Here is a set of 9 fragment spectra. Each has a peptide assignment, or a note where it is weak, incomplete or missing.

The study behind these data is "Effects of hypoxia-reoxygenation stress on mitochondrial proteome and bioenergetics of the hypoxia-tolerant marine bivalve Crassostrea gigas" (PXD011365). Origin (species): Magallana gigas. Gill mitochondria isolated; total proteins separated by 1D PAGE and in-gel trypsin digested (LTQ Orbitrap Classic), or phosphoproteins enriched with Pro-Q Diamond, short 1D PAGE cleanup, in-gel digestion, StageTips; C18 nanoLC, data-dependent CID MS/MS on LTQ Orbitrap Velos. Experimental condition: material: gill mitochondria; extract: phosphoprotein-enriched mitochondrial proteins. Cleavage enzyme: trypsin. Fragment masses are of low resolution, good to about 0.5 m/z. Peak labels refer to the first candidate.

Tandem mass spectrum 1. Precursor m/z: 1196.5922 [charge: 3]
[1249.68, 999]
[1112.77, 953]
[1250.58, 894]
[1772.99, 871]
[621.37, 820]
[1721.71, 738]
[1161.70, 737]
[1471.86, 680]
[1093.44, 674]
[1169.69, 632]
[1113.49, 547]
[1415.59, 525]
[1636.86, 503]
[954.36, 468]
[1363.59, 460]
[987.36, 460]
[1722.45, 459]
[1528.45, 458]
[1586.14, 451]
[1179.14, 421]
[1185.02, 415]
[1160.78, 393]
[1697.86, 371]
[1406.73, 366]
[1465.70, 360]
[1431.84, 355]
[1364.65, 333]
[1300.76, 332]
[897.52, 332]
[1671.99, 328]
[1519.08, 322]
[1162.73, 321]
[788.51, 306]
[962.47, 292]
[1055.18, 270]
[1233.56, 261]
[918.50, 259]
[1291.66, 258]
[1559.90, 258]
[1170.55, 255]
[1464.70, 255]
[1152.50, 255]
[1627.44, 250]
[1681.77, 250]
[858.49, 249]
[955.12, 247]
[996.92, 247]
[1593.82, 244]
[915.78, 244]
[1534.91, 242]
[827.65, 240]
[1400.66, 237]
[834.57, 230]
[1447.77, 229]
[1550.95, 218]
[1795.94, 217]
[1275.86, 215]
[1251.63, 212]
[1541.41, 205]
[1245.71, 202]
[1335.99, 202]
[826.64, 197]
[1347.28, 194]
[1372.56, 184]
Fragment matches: 788.51 -> b8; 897.52 -> b16²⁺; 918.50 -> y9; 954.36 -> b17²⁺; 1112.77 -> b20²⁺ or b11; 1152.50 -> y11; 1249.68 -> y12; 1250.58 -> y12 M+1; 1335.99 -> b24²⁺; 1400.66 -> y25²⁺; 1447.77 -> y14-H2O; 1465.70 -> y14; 1471.86 -> b27²⁺; 1528.45 -> b28²⁺; 1586.14 -> b29²⁺; 1627.44 -> b30-H2O²⁺; 1671.99 -> b31²⁺; 1681.77 -> y16; 1721.71 -> b32²⁺
Candidate peptides:
1) DVFQAAGVPVKFEEIYLSETN[Deamidated]PSM[Oxidation]SANLDTAVK | 0.35
2) DVFQAAGVPVKFEEIYLSETNPSM[Oxidation]SANLDTAVK selected as M+1 | 0.35
3) DVFQAAGVPVKFEEIYLSETNPSM[Oxidation]SAN[Deamidated]LDTAVK | 0.10
4) other | 0.20

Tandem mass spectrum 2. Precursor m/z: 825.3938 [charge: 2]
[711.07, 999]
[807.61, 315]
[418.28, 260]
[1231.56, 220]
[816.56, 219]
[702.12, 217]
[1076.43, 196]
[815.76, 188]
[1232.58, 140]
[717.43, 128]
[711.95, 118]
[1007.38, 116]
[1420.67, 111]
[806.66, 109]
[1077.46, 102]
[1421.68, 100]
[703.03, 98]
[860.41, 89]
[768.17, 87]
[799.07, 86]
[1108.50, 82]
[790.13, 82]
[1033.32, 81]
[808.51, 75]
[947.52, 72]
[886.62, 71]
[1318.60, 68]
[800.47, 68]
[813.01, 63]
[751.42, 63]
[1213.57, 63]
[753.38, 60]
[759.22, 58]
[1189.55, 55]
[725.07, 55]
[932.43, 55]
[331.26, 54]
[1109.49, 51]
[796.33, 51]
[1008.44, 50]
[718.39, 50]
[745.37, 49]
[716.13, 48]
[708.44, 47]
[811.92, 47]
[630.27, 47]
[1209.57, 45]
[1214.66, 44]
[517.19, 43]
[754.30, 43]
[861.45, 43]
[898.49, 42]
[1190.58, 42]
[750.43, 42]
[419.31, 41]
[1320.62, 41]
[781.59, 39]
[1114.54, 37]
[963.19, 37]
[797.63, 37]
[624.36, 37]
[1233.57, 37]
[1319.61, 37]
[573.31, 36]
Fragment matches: 624.36 -> b6-H2O; 711.07 -> y12²⁺; 745.37 -> y6; 768.17 -> y13²⁺; 815.76 -> precursor-H2O²⁺; 860.41 -> y7; 861.45 -> y7 M+1; 1007.38 -> y8; 1008.44 -> y8 M+1; 1033.32 -> b9; 1108.50 -> y9; 1109.49 -> y9 M+1; 1209.57 -> y10; 1420.67 -> y12; 1421.68 -> y12 M+1
Candidate peptides:
1) NNPNTTFDEDQLLK selected as M+1 | 0.99
Theoretical neutral mass: 1647.7740 Da
Share of listed intensity explained: 34%
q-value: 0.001

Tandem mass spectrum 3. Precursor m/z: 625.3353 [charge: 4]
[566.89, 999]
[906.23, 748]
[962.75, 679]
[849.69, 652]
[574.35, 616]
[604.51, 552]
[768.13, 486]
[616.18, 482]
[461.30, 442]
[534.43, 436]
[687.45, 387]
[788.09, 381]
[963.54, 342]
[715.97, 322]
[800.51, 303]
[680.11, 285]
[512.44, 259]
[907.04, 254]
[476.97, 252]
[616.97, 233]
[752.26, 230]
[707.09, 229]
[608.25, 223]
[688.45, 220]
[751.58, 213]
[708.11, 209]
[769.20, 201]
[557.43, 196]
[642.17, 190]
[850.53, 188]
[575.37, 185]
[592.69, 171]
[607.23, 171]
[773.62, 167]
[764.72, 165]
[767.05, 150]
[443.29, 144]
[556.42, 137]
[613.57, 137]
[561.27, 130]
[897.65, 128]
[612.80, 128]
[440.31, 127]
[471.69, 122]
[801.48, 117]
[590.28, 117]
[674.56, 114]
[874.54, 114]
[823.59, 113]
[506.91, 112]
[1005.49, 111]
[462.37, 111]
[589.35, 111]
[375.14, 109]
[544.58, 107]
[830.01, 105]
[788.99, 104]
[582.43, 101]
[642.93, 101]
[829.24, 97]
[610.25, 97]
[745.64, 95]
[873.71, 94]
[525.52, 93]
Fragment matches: 443.29 -> y4-H2O; 461.30 -> y4; 462.37 -> y4 M+1; 476.97 -> b8²⁺; 534.43 -> b9²⁺; 574.35 -> y5; 575.37 -> y5 M+1; 687.45 -> y6; 688.45 -> y6 M+1; 715.97 -> y12²⁺; 768.13 -> b13²⁺; 773.62 -> y13²⁺; 800.51 -> y7; 801.48 -> y7 M+1; 823.59 -> b7; 849.69 -> b14²⁺; 873.71 -> y15²⁺; 906.23 -> b15²⁺; 962.75 -> b16²⁺; 963.54 -> y8
Candidate peptides:
1) FIHLLQAEDPNQQYLILNTAR selected as M+1 | 0.98
Theoretical neutral mass: 2496.3125 Da
Share of listed intensity explained: 44%
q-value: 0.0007

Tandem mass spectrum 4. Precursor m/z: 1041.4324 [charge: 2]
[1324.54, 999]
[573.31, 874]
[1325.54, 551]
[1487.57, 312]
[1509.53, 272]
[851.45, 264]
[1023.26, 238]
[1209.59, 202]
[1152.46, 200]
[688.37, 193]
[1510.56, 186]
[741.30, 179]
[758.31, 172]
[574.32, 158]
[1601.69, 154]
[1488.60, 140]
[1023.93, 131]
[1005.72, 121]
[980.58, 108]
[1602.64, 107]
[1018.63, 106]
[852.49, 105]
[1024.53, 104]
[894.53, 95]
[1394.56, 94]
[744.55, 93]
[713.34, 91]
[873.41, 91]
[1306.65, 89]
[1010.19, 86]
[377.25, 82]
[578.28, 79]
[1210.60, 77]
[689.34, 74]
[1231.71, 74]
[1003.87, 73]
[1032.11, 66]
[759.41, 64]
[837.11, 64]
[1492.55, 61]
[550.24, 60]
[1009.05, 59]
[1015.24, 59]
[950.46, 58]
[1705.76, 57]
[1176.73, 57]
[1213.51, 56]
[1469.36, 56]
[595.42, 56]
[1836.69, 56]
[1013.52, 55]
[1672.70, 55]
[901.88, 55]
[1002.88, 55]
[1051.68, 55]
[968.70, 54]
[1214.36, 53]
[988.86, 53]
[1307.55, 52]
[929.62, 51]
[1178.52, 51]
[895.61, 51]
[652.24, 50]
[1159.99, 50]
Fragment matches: 377.25 -> y3; 573.31 -> y5; 574.32 -> y5 M+1; 578.28 -> b5-NH3; 595.42 -> b5; 688.37 -> y6; 689.34 -> y6 M+1; 741.30 -> b6-NH3; 744.55 -> y13²⁺; 758.31 -> b6; 759.41 -> b6 M+1; 837.11 -> y15²⁺; 851.45 -> y7; 852.49 -> y7 M+1; 873.41 -> b7; 894.53 -> y16²⁺; 980.58 -> y8; 1152.46 -> y10; 1209.59 -> y11; 1210.60 -> y11 M+1; 1213.51 -> b11-H2O; 1324.54 -> y12; 1325.54 -> y12 M+1; 1394.56 -> b12; 1487.57 -> y13; 1488.60 -> y13 M+1; 1492.55 -> b13-NH3; 1509.53 -> b13; 1510.56 -> b13 M+1; 1601.69 -> y14; 1602.64 -> y14 M+1; 1672.70 -> y15; 1705.76 -> b15; 1836.69 -> b16
Candidate peptides:
1) FFDANYN[Deamidated]GDGEYDPVMAR | 0.99
Theoretical neutral mass: 2080.8473 Da
Share of listed intensity explained: 74%
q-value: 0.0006

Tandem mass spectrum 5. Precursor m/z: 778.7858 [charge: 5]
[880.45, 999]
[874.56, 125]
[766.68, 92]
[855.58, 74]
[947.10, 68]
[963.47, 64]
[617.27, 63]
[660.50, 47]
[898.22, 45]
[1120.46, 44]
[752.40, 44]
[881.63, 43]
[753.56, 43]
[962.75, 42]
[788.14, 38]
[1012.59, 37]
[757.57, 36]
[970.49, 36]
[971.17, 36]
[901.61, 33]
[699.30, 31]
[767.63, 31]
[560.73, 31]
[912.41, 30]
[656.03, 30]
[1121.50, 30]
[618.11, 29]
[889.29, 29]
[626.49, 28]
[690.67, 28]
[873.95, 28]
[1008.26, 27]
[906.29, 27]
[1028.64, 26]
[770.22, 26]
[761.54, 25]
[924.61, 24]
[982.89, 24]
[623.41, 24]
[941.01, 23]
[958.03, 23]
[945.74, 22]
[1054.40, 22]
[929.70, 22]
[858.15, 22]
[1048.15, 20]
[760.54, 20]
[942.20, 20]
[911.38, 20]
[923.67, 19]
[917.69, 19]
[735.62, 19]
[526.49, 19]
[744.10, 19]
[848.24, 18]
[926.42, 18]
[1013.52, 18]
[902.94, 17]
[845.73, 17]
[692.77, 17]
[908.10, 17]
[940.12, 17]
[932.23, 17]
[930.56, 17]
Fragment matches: 766.68 -> y20-H2O³⁺; 770.22 -> b6; 874.56 -> y23-NH3³⁺ or y23-H2O³⁺; 880.45 -> y23³⁺
Candidate peptides:
1) TYQDDFPLASLPLLGYAVNTPEEEDSIHKDHVFK selected as M+1 | 0.85
2) other | 0.15
Theoretical neutral mass: 3887.8894 Da
Share of listed intensity explained: 41%
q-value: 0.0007

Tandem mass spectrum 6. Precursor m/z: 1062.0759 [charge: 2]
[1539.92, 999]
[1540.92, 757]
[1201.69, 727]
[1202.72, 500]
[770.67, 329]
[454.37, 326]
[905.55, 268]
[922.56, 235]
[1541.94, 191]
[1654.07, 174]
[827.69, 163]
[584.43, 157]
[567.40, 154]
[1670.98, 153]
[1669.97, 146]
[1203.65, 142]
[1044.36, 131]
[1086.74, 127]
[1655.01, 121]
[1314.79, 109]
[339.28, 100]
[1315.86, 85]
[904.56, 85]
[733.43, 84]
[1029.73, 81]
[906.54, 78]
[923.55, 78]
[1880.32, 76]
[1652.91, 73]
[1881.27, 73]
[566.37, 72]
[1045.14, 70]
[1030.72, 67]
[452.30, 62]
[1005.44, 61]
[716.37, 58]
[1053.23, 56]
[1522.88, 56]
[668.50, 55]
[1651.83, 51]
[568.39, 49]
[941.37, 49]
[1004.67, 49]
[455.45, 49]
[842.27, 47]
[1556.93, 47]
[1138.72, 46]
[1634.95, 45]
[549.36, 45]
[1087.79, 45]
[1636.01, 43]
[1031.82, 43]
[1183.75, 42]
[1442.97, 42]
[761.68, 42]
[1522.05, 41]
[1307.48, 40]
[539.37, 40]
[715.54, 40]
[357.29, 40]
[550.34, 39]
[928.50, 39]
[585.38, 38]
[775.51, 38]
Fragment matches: 339.28 -> b3-H2O or y3-H2O; 452.30 -> b4-H2O; 454.37 -> y4; 455.45 -> y4 M+1; 549.36 -> y5-H2O; 566.37 -> b5-H2O; 567.40 -> y5 or b5-NH3; 584.43 -> b5; 585.38 -> b5 M+1; 668.50 -> y6; 770.67 -> y14²⁺; 827.69 -> y15²⁺; 904.56 -> b8-H2O; 905.55 -> b8-NH3; 906.54 -> b8-NH3 M+1; 922.56 -> b8; 923.55 -> b8 M+1; 928.50 -> y8; 1029.73 -> y9; 1030.72 -> y9 M+1; 1053.23 -> precursor-H2O²⁺; 1086.74 -> y10; 1087.79 -> y10 M+1; 1183.75 -> y11-H2O; 1201.69 -> y11; 1202.72 -> y11 M+1; 1314.79 -> y12; 1315.86 -> y12 M+1; 1442.97 -> y13; 1522.05 -> y14-H2O; 1522.88 -> y14-NH3; 1539.92 -> y14; 1540.92 -> y14 M+1; 1556.93 -> b14; 1651.83 -> b15-H2O; 1652.91 -> b15-NH3; 1654.07 -> y15; 1655.01 -> y15 M+1; 1669.97 -> b15; 1670.98 -> b15 M+1
Candidate peptides:
1) ELNLNPQIN[Deamidated]GTM[Oxidation]LTIPIPK | 0.98
Theoretical neutral mass: 2122.1344 Da
Share of listed intensity explained: 82%
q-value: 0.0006

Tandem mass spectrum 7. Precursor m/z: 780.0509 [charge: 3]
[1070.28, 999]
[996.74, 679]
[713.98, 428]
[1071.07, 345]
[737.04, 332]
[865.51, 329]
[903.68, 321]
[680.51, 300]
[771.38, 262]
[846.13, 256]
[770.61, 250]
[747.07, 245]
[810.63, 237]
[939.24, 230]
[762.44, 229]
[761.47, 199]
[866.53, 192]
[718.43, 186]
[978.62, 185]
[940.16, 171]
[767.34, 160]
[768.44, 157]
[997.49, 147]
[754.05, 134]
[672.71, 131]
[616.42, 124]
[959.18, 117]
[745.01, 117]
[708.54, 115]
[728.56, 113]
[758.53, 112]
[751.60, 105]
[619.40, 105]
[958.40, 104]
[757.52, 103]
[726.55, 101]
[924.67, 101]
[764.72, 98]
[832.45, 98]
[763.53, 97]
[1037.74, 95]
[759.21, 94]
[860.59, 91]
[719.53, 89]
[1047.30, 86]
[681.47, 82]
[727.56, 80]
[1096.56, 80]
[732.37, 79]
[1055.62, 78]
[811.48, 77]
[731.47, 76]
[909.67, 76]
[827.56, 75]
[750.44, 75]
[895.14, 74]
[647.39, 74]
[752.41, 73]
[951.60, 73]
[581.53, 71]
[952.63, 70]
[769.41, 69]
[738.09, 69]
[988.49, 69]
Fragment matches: 616.42 -> b11²⁺; 619.40 -> y5; 647.39 -> b6; 680.51 -> b12²⁺; 713.98 -> y18³⁺; 718.43 -> y6 or b7; 737.04 -> b13²⁺; 810.63 -> y13²⁺ or b14²⁺; 832.45 -> b8; 846.13 -> y14²⁺; 865.51 -> y7; 866.53 -> y7 M+1; 903.68 -> y15²⁺; 924.67 -> b16²⁺; 939.24 -> y16²⁺; 978.62 -> y8; 988.49 -> b9; 996.74 -> y17²⁺; 1070.28 -> y18²⁺
Candidate peptides:
1) VVM[Oxidation]DADANRDQQLFVETLEK selected as M+1 | 0.95
Theoretical neutral mass: 2336.1318 Da
Share of listed intensity explained: 50%
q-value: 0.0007

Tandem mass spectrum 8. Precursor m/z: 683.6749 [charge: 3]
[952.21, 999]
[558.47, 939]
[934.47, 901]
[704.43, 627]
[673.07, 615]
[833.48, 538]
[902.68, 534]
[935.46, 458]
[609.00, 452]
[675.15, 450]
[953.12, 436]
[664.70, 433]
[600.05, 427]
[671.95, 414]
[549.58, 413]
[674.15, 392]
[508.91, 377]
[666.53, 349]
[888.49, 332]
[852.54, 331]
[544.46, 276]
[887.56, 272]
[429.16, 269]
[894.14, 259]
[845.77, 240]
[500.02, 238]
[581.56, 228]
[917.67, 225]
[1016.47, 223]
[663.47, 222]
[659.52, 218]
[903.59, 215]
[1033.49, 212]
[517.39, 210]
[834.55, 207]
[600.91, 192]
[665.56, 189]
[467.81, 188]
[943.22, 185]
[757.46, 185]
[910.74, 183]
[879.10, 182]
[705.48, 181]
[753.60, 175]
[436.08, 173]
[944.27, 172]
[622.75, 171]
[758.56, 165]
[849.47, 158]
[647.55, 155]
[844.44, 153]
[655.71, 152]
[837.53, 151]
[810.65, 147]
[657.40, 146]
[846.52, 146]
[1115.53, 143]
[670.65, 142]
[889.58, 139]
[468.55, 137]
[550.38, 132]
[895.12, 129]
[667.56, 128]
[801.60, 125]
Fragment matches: 429.16 -> b4; 467.81 -> y8²⁺; 508.91 -> b9²⁺; 517.39 -> y9²⁺; 544.46 -> y5; 558.47 -> b10²⁺; 581.56 -> y10²⁺; 600.05 -> b11-H2O²⁺; 609.00 -> b11²⁺; 704.43 -> y6; 705.48 -> y6 M+1; 753.60 -> b13²⁺; 757.46 -> b7; 801.60 -> b14-H2O²⁺; 810.65 -> b14²⁺; 833.48 -> y7; 834.55 -> y7 M+1; 888.49 -> b8; 889.58 -> b8 M+1; 902.68 -> b16²⁺; 934.47 -> y8; 935.46 -> y8 M+1; 952.21 -> b17²⁺; 1016.47 -> b9; 1033.49 -> y9; 1115.53 -> b10
Candidate peptides:
1) KN[Deamidated]GQTNIMQVTEC[Carbamidomethyl]NAIVK | 0.80
2) KNGQTN[Deamidated]IMQVTEC[Carbamidomethyl]NAIVK | 0.05

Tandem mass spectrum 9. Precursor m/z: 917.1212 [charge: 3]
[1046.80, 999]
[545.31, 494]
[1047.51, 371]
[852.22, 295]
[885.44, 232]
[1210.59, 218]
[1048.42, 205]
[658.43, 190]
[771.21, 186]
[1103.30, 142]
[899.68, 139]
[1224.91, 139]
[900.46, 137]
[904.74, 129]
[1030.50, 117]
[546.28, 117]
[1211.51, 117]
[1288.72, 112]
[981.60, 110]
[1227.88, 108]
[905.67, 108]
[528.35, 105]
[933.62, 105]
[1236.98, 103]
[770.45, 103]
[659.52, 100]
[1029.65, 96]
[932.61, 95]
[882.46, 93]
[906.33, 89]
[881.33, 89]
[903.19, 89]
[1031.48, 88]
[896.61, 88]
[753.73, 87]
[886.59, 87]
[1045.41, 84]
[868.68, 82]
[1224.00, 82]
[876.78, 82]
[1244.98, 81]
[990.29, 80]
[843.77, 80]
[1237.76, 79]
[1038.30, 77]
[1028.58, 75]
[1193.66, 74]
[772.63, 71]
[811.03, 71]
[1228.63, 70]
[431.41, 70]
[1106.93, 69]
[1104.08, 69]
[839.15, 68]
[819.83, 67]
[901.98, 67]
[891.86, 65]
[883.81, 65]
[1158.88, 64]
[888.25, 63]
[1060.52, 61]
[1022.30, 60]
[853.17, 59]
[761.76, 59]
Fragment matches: 431.41 -> y3; 528.35 -> y4-NH3; 545.31 -> y4; 546.28 -> y4 M+1; 658.43 -> y5; 659.52 -> y5 M+1; 770.45 -> y13²⁺; 811.03 -> b14-H2O²⁺; 819.83 -> b14²⁺; 852.22 -> y14²⁺; 876.78 -> b15²⁺; 885.44 -> y7; 886.59 -> y7 M+1; 899.68 -> y15-H2O²⁺; 990.29 -> y16²⁺ or b17²⁺; 1030.50 -> b9-NH3; 1031.48 -> b9-NH3 M+1; 1046.80 -> b18²⁺; 1047.51 -> b9; 1048.42 -> b9 M+1; 1103.30 -> b19²⁺; 1210.59 -> b10; 1211.51 -> b10 M+1; 1224.00 -> b21²⁺; 1236.98 -> y21²⁺
Candidate peptides:
1) NYN[Deamidated]GASYYIYPTTELLNLLNQQR | 0.70
2) N[Deamidated]YNGASYYIYPTTELLNLLNQQR | 0.10
3) other | 0.20